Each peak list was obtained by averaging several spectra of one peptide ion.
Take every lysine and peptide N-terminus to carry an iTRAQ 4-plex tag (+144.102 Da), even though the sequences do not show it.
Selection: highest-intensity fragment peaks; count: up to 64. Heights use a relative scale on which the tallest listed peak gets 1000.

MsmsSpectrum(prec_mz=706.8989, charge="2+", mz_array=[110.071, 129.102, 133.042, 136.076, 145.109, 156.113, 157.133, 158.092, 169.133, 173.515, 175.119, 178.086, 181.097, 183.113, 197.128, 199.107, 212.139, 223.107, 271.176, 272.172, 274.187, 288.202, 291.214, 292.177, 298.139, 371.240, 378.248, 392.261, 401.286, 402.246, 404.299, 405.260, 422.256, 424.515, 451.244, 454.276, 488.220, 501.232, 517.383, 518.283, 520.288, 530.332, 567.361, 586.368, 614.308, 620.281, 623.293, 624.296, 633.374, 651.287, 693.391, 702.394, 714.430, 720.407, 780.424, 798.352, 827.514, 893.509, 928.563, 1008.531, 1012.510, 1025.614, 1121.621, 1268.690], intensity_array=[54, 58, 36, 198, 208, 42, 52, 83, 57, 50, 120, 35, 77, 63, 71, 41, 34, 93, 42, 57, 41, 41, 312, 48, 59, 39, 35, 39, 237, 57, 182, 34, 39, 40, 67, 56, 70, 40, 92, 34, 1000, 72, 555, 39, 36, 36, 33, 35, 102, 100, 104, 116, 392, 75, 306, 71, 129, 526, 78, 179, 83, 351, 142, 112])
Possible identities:
1. FLDLSYEILR (0.99)
Modified residues: only the fixed ones
Formula: C64[13C]3H105N14[15N]O18
Monoisotopic mass: 1411.7833 Da
Intensity explained: 48%
Cleavages seen: 9 of 9
Matched peaks:
136.076,immonium Y
145.109,whole tag
158.092,y1-NH3
175.119,y1
271.176,y2-NH3
288.202,y2
292.177,b1
401.286,y3
405.260,b2
520.288,b3
530.332,y4
633.374,b4
693.391,y5
702.394,b5-H2O
720.407,b5
780.424,y6
893.509,y7
1008.531,y8
1012.510,b7
1121.621,y9

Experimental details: Sample organism: Plasmodium falciparum. The technique used to fragment the peptides was HCD.